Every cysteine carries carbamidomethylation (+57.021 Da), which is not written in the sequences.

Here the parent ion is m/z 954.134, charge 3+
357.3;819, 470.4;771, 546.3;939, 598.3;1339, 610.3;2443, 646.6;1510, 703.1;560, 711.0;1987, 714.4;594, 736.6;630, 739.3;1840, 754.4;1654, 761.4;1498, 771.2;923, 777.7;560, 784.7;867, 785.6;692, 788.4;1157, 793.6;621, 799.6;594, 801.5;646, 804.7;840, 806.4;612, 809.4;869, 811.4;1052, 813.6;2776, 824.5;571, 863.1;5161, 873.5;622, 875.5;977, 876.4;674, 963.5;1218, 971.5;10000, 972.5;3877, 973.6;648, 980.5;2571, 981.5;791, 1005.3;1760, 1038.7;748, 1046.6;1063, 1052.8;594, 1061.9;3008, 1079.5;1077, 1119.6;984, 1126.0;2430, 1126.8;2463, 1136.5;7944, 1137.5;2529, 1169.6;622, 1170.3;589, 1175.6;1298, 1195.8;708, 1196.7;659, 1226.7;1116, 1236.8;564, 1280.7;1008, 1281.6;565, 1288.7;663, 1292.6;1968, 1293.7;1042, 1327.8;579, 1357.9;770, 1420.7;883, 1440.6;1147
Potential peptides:
- SFVATHASGIPGSDIQGVGVQLESNDM[Oxidation]K [firm, 99%]
Modified residues: oxidation on M27 | Calculated monoisotopic mass: 2859.3709 Da | Matched intensity: 63% | Residues the ladder does not order: S1-A7, G9-I10, P11-D14, S24-N25, D26-M27
Fragment ions: 971.5 is b10; 1136.5 is y10; 863.1 is b18^2; 972.5 is b10 M+1; 1061.9 is b22^2; 813.6 is b17^2; 980.5 is y8; 1137.5 is y10 M+1; 610.3 is y5; 1126.0 is b23^2; 711.0 is y13^2; 1292.6 is y12; 739.3 is y6; 1005.3 is b21^2; 1440.6 is b15; 1226.7 is b25^2; 1079.5 is y9; 1293.7 is y12 M+1; 1119.6 is y10-17; 1420.7 is y13; 981.5 is y8 M+1; 1357.9 is b27^2; 801.5 is b8; 714.4 is b7; 1327.8 is b14

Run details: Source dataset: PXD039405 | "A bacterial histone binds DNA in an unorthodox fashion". The sample: organism: Bdellovibrio bacteriovorus; material: cells; extract: sucrose gradient top fraction (soluble cytosolic proteins); method: LTQ Orbitrap Velos, CID, 120 min stepped gradient. Proteolysis: trypsin. The fragments were produced by CID. Low-resolution MS/MS; allow 0.5 m/z on fragment masses.